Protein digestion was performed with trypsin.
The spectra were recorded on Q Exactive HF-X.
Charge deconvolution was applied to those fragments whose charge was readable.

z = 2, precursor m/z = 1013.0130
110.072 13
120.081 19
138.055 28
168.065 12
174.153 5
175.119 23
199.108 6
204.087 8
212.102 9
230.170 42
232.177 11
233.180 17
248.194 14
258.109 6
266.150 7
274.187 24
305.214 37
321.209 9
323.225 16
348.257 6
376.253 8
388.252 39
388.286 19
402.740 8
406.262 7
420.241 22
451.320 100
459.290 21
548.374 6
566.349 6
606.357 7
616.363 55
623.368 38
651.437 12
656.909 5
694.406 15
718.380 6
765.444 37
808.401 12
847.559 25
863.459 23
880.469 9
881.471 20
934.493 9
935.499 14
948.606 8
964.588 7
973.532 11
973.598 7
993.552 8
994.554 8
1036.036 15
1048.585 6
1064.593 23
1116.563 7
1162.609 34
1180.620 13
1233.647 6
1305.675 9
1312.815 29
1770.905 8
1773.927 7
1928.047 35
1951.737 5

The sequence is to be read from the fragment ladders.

The uncharged mass of the precursor at m/z 1013.0130 (2+) is 2024.011 Da.

y-ion series, C-terminus onward, starting at 19.018 (water plus a proton):
y1 451.320: +432.302 = K(+304.21)
y2 566.349: +115.029 = D
y3 623.368: +57.019 = G
y4 694.406: +71.038 = A
y5 765.444: +71.038 = A
y6 880.469: +115.025 = D
y7 993.552: +113.083 = L/I
y8 1064.593: +71.041 = A
Delta (MH+ - last y): 960.43 = residues not identified by this step

Sequence with mass gaps: [gap 960.43]ALDAAGDK[TMTpro]. Leu and Ile weigh the same, so both are written L.

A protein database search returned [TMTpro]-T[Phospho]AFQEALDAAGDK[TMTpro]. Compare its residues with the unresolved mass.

[TMTpro]-T[Phospho]AFQE accounts for the 960.43 gap (calc. 960.428).
Calculated mass 2024.011 Da; observed 2024.011 Da.

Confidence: confident
Annotated peaks: 451.320 = y1+; 566.349 = y2+; 623.368 = y3+; 694.406 = y4+; 765.444 = y5+; 880.469 = y6+; 993.552 = y7+; 1064.593 = y8+; 459.290 = b2-H3PO4+; 606.357 = b3-H3PO4+; 863.459 = b5-H3PO4+; 934.493 = b6-H3PO4+; 1162.609 = b8-H3PO4+; 1233.647 = b9-H3PO4+; 258.109 = internal DAA; 120.081 = imm. F; 305.214 = intact tag; 994.554 = y7+ iso1